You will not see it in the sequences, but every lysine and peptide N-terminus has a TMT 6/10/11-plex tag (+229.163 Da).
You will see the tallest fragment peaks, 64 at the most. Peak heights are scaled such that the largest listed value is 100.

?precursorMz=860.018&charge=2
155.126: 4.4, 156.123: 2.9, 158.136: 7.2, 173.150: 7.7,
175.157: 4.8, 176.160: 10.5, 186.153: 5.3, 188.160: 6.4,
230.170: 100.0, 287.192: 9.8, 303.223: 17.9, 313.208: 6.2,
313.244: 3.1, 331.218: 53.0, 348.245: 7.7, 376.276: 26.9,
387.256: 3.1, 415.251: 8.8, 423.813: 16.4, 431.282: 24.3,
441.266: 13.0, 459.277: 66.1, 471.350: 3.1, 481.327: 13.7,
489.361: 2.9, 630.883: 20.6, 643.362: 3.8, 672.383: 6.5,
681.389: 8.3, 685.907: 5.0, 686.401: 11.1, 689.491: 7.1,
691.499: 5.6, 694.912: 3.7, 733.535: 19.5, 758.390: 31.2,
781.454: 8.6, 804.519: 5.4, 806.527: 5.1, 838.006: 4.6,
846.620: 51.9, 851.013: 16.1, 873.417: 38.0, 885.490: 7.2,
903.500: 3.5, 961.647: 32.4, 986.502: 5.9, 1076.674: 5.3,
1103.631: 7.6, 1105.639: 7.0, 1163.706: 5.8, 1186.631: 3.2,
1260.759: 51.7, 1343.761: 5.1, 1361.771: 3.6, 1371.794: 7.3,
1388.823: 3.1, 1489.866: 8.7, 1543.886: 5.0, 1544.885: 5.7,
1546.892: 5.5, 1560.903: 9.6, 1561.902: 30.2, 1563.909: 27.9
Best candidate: TQPSDDLKK - confident
Modifications: only the fixed ones | Matched intensity: 71% | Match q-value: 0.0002 | Protein's organism: Drosophila melanogaster | Residues whose order the peaks leave open: none
Assigned peaks: 376.276 y1 | 733.535 y2 | 846.620 y3 | 961.647 y4 | 481.327 y4^2+ | 1076.674 y5 | 1163.706 y6 | 1260.759 y7 | 630.883 y7^2+ | 1388.823 y8 | 694.912 y8^2+ | 331.218 b1 | 459.277 b2 | 643.362 b4 | 758.390 b5 | 873.417 b6 | 986.502 b7 | 1343.761 b8 | 672.383 b8^2+ | 1371.794 y8-17 | 685.907 y8-18^2+ | 686.401 y8-17^2+ | 441.266 b2-18 | 303.223 a1 | 431.282 a2 | 851.013 precursor-18^2+ | 471.350 int LK | 885.490 int PSDDLK | 230.170 intact tag

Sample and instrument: Taxonomy: Drosophila melanogaster. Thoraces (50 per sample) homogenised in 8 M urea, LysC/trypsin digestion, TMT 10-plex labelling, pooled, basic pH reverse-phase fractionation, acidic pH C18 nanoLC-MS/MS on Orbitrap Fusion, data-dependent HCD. Experimental condition: run type: fraction series; strain: w1118; material: thorax (skeletal muscle), male; mixed conditions: age 1 week and 8 weeks; fraction: 15. Peptides were produced with trypsin as the protease. Instrument: Orbitrap Fusion (fragmentation by HCD).